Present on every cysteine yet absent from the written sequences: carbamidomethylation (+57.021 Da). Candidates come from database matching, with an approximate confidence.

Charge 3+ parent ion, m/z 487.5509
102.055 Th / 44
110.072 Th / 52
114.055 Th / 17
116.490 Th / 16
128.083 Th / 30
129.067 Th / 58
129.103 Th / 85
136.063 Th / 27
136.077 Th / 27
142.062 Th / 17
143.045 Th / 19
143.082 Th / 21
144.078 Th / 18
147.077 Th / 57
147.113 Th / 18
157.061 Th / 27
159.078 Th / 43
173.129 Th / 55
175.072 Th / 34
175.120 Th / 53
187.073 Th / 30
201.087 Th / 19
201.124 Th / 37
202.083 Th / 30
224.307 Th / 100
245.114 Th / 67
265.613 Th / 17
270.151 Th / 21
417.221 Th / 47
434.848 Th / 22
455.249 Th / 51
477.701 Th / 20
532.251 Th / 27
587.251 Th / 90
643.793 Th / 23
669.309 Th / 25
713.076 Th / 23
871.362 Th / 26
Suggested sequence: SSISNTSDHDGANR (99%)
Modifications: none
Molecular formula: C55H89N21O26
Precursor error: +1.4 ppm
Backbone bonds with an ion: 7 of 13
Source protein: Uncharacterized protein YMR295C (YMR295C, Q03559)
Order not fixed by the main ion series: S4-T6, S7-D8, G11-N13
Explained peaks: 175.120 = y1, 417.221 = y4, 532.251 = y5, 669.309 = y6, 871.362 = y8, 587.251 = y11++, 643.793 = y12++, 175.072 = b2, 157.061 = b2-H2O, 147.077 = a2, 110.072 = immonium H

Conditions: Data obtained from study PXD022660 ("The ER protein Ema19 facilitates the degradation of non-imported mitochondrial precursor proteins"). The study covers Chlamydomonas reinhardtii and Saccharomyces cerevisiae. Recorded for this sample: material: cell lysate; medium: full medium with 2% glucose; extract: GFP-Trap co-immunoprecipitation, on-bead tryptic digest. The proteins were cleaved with trypsin. Instrument used: Q Exactive HF. Charge deconvolution was applied to those fragments whose charge was readable.